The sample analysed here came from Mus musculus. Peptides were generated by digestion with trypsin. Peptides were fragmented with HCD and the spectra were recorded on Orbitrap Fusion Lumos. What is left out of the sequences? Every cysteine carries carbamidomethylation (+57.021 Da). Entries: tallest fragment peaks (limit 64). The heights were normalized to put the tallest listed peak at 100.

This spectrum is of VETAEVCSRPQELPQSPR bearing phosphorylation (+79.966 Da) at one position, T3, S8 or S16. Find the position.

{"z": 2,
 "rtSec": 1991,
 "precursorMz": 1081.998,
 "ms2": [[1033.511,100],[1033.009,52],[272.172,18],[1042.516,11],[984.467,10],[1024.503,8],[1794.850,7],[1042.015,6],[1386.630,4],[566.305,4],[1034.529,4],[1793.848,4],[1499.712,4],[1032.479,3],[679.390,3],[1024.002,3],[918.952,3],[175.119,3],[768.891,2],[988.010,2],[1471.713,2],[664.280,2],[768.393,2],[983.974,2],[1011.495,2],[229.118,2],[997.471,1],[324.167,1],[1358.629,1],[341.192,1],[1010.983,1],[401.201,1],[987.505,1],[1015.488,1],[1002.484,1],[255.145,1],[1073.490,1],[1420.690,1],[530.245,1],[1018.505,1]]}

It sits on S16: VETAEVCSRPQELPQS(+79.97)PR. Checked against y5 at 664.280, b12 at 1386.630 and b13 at 1499.712: S16 fits, no fit for S8. The ions y5 at 664.280, b12 at 1386.630 and b13 at 1499.712 fit S16 and not T3.

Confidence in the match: 99%
What each peak is: y1 175.119 | y2 272.172 | y5 664.280 | b2 229.118 | b4 401.201 | b5 530.245 | b9 1032.479 | b12 1386.630 | b13 1499.712 | y2-NH3 255.145 | y3-H3PO4 341.192 | y5-H3PO4 566.305 | y6-H3PO4 679.390 | y13-H3PO4++ 768.393 | y16-H3PO4++ 918.952 | b16-H3PO4 1793.848 | a12 1358.629 | a13 1471.713 | prec-H3PO4++ 1033.009 | prec-NH3++ 1073.490 | y13-H3PO4++ isotope 768.891 | prec-H3PO4++ isotope 1033.511 | b16-H3PO4 isotope 1794.850